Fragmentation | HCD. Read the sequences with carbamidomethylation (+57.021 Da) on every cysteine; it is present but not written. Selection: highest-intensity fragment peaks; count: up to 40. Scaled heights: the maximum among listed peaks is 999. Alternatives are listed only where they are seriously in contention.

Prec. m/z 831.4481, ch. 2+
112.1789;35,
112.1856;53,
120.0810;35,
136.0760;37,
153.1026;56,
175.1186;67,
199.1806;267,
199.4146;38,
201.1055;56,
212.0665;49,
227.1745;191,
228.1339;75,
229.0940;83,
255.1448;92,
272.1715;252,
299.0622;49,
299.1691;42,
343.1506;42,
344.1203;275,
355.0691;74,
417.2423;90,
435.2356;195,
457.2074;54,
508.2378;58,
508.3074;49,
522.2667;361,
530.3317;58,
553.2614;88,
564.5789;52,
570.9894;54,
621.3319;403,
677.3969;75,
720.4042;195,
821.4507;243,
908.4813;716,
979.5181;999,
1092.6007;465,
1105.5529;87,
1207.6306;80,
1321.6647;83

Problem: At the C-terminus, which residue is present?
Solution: R (arginine).

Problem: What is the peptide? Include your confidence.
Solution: LLNNDLASTVVSYPR
Match confidence: 0.99

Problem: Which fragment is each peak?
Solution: 175.1186 y1, 272.1715 y2, 435.2356 y3, 522.2667 y4, 621.3319 y5, 720.4042 y6, 821.4507 y7, 908.4813 y8, 979.5181 y9, 1092.6007 y10, 1207.6306 y11, 1321.6647 y12, 227.1745 b2, 255.1448 y2-17, 553.2614 b5-17, 199.1806 a2, 228.1339 int(LN), 229.0940 int(NN), 344.1203 int(NND), 136.0760 immonium Y

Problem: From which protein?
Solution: 2-amino-3-carboxymuconate-6-semialdehyde decarboxylase (ACMSD, Q8TDX5), residues 95 to 109.

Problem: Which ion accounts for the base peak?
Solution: That's y9 at m/z 979.5181, in other words the last 9 residues (ASTVVSYPR), charge 1+.

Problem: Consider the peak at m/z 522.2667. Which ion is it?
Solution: The peak at m/z 522.2667 is y4: the last 4 residues (SYPR), charge 1+.